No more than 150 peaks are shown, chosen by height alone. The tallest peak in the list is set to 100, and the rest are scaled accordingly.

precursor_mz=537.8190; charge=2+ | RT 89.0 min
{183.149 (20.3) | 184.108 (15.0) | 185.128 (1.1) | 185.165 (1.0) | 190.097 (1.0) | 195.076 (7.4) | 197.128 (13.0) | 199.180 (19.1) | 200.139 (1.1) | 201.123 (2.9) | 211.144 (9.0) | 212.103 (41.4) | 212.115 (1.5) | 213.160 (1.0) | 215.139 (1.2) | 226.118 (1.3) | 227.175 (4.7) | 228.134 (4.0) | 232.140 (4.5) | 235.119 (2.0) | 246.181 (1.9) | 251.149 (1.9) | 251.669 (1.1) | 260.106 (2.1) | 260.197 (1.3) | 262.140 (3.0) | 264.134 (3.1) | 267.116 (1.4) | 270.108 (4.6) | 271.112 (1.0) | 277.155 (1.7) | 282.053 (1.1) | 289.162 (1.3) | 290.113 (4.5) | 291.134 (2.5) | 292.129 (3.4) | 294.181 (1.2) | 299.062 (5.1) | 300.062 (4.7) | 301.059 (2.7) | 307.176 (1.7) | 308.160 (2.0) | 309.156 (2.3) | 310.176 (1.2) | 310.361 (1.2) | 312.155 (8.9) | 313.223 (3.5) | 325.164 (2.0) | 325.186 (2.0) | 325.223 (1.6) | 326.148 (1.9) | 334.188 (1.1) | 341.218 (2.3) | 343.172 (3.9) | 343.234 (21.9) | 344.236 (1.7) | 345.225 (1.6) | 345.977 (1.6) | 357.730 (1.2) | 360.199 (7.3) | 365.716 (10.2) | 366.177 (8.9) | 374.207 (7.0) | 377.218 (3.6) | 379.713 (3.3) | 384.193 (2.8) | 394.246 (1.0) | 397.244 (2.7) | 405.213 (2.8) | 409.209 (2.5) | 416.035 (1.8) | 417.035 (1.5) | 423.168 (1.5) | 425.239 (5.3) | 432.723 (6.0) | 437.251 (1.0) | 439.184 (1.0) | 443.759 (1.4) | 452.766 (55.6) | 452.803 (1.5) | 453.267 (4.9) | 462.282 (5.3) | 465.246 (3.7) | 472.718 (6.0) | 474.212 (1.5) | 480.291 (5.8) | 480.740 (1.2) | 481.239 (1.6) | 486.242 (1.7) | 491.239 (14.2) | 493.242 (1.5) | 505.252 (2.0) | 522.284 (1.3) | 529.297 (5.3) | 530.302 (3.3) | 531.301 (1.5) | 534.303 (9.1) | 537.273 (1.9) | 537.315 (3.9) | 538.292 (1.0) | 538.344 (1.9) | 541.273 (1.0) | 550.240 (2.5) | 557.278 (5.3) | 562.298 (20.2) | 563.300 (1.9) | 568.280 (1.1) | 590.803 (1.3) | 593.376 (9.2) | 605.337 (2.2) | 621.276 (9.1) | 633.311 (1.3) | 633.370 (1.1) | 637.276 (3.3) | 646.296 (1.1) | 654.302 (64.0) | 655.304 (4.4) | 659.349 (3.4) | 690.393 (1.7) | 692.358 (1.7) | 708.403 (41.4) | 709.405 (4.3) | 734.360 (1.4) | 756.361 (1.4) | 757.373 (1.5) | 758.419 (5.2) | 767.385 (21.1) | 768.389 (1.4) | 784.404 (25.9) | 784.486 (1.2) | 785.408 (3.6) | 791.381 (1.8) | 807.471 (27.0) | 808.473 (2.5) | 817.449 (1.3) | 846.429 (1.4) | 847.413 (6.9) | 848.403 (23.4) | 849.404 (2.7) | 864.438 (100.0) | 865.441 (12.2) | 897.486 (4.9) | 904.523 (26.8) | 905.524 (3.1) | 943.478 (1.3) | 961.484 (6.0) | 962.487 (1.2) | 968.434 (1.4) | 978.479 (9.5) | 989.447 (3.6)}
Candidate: GIPVDIHPVK
P(correct): 99%
Other contenders: n/a
Calculated monoisotopic mass: 1073.6233 Da; Share of listed intensity explained: 28%; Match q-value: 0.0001; Protein match: DNA gyrase subunit B (gyrB, Q8KAA3); Protein positions: 87-96; Observed mass: 1073.623 Da; Order not shown by the fragments: G1-I2, V9-K10
Fragment annotation: y(2) at 246.181; y(3) at 343.234; y(4) at 480.291; y(5) at 593.376; y(6) at 708.403; y(7) at 807.471; y(8) at 904.523; y(8)++ at 452.766; y(3)-H2O at 325.223; y(4)-H2O at 462.282; y(6)-H2O at 690.393; y(8)-H2O++ at 443.759; internal PVD at 312.155; internal HPV at 334.188; internal DIH at 366.177; internal IPVD at 425.239; internal VDIH at 465.246; internal PVDIH at 562.298; internal PVDIHP at 659.349; y(3) M+1 at 344.236; y(8)++ M+1 at 453.267; internal PVDIH M+1 at 563.300; y(6) M+1 at 709.405; y(7) M+1 at 808.473; y(8) M+1 at 905.524

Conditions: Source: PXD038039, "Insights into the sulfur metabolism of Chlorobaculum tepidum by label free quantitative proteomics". Taxon: Chlorobaculum tepidum TLS. The sample: material: whole cell lysate; time: 20 hours post incubation. The digestion used trypsin. The peptide ions were fragmented by HCD.